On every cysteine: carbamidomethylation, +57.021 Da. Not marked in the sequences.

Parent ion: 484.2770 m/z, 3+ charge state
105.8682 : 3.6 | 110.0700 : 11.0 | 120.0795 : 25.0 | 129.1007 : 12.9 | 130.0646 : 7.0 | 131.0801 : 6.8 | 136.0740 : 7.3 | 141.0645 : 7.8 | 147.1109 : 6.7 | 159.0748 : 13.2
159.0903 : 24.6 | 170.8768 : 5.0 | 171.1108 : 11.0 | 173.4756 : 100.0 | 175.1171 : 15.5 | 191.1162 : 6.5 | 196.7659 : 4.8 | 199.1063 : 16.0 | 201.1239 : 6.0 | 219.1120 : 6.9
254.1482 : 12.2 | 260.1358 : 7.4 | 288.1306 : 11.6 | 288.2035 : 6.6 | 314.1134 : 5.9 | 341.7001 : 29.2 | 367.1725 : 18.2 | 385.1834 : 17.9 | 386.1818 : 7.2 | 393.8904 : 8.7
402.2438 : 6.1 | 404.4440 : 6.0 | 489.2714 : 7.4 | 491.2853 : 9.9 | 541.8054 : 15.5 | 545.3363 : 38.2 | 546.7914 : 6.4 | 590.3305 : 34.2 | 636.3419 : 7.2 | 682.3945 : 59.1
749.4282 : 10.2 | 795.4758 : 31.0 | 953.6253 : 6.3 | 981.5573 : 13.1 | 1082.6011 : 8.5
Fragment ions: y1 175.1171, y2 288.2035, y5 545.3363, y6 682.3945, y6^2 341.7001, y7 795.4758, y8 981.5573, y8^2 491.2853, y9 1082.6011, y9^2 541.8054, y10^2 590.3305, y10^3 393.8904, b2 159.0748, b2-H2O 141.0645, b3-H2O 254.1482, a2 131.0801, PT-CO internal 171.1108, PT internal 199.1063, SL internal 201.1239, TW-CO internal 260.1358, TW internal 288.1306, PTW-H2O internal 367.1725, PTW internal 385.1834, H immonium 110.0700, W immonium 159.0903
Ranking:
  GTIPTWIHGSLLR 0.99
PTMs: none; Molecular formula: C67H107N19O17; Theoretical neutral mass: 1449.8092 Da; Bond coverage: 9 of 12; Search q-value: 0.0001; Protein: Carotenoid-cleaving dioxygenase, mitochondrial (H4Q32_002964, A0ABQ8MPE0); Protein positions: 224-236; Species: Labeo rohita; Measured neutral mass: 1449.809 Da; Residues the ladder does not order: G1-T2, G9-L11

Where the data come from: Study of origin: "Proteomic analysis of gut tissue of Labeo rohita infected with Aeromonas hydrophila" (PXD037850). Origin (species): Labeo rohita. Digest: trypsin. MS instrument: Orbitrap Fusion | fragmentation: HCD.